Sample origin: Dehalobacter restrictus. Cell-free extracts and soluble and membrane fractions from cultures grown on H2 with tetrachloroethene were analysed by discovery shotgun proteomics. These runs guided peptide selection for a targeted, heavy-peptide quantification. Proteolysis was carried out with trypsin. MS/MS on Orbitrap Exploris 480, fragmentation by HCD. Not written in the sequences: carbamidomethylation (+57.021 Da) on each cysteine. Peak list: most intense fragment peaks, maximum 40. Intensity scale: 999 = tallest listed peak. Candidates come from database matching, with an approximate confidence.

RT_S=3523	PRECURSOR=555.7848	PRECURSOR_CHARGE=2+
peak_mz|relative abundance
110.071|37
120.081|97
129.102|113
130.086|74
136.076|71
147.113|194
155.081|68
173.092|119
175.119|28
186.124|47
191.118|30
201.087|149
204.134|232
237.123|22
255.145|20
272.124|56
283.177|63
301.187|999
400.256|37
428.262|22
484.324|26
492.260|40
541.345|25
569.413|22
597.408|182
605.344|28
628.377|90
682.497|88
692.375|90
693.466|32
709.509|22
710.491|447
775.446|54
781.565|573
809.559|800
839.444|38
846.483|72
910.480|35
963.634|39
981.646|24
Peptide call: AEAFSLIM[+15.9949]GR (90%)
Mods: oxidation on M8 | Calculated mass: 1109.5539 Da | Precursor error: +1.0 ppm | Cleavages seen: 6 of 9 | Source protein: GTP cyclohydrolase 1 (folE, A0A857DJC2) | Protein positions: 180-189 | Protein's organism: Dehalobacter restrictus | Precursor neutral mass: 1109.555 Da | Order not fixed by the main ion series: A1-E2, I7-G9
Annotated peaks: imm(F) 120.081 | a2+ 173.092 | y1+ 175.119 | b2+ 201.087 | b3+ 272.124 | y4-CH4SO+ 428.262 | y4+ 492.260 | y5-CH4SO+ 541.345 | y5+ 605.344 | y6-CH4SO+ 628.377 | y6+ 692.375 | y7-CH4SO+ 775.446 | y7+ 839.444 | y8-CH4SO+ 846.483 | y8+ 910.480
Likely also present: RLLTILVPGK (2+, m/z 555.37): y1+ 147.113 | y2+ 204.134 | y3+ 301.187 | y4+ 400.256 | b4+ 484.324 | b5+ 597.408 | b6+ 710.491 | b7+ 809.559 | b9+ 963.634